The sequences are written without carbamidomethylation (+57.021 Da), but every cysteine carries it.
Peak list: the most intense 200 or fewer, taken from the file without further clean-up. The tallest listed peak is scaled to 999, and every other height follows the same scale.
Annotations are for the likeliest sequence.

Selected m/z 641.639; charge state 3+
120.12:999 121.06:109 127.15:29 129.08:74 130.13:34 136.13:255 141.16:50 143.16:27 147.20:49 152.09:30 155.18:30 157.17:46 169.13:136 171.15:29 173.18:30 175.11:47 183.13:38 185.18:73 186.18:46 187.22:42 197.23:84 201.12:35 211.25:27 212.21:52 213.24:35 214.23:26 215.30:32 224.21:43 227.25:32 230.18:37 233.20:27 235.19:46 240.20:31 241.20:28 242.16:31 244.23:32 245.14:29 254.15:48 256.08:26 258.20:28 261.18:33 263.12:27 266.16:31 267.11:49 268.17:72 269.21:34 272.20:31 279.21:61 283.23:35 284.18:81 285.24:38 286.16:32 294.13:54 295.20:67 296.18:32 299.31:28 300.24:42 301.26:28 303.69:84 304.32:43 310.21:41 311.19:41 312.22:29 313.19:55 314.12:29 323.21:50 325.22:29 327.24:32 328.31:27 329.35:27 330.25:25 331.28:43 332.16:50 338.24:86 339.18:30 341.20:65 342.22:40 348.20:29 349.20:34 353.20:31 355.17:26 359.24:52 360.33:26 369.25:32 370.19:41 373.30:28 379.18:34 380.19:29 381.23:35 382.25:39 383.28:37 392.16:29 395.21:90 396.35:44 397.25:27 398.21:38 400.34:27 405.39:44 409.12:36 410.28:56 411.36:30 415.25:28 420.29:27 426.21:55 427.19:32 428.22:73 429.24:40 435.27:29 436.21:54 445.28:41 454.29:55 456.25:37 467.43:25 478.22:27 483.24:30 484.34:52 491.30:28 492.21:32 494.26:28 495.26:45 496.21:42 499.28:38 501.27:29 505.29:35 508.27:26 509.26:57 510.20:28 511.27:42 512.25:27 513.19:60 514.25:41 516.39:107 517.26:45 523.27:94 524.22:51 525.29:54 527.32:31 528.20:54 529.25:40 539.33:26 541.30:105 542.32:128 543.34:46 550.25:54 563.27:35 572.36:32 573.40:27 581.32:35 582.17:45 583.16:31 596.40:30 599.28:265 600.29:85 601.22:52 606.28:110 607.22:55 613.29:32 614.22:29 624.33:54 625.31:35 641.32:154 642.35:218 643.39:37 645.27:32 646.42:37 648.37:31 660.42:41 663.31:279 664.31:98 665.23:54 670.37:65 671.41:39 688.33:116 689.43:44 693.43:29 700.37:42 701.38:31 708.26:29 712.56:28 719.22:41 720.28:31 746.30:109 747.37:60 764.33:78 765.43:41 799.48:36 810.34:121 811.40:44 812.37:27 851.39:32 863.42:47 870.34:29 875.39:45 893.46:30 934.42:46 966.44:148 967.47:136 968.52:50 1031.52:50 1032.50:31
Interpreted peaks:
  294.13 y2
  395.21 y3
  509.26 y4
  606.28 y5
  303.69 y5^2
  663.31 y6
  810.34 y7
  284.18 b3
  341.20 b4
  428.22 b5
  541.30 b6
  688.33 b7
  851.39 b8
  966.44 b9
  523.27 b6-H2O
  120.12 imm. F
  136.13 imm. Y
  607.22 y5 iso1
  664.31 y6 iso1
  689.43 b7 iso1
  811.40 y7 iso1
Sequence: SPVGSLFYDFFGPNTM[Oxidation]K (prob. 99%)
Calculated monoisotopic mass: 1921.8920 Da
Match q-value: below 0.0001
Protein's organism: Escherichia coli

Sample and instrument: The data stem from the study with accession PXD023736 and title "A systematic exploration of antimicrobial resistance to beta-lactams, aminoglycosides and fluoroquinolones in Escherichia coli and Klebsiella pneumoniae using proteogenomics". Taxonomy: Escherichia coli. The sample: material: cell pellet; medium: Mueller-Hinton II broth; time: overnight culture. For digestion, trypsin was used. The spectra come from Orbitrap Fusion Lumos, and fragmentation was by HCD. Low-resolution MS/MS; allow 0.5 m/z on fragment masses.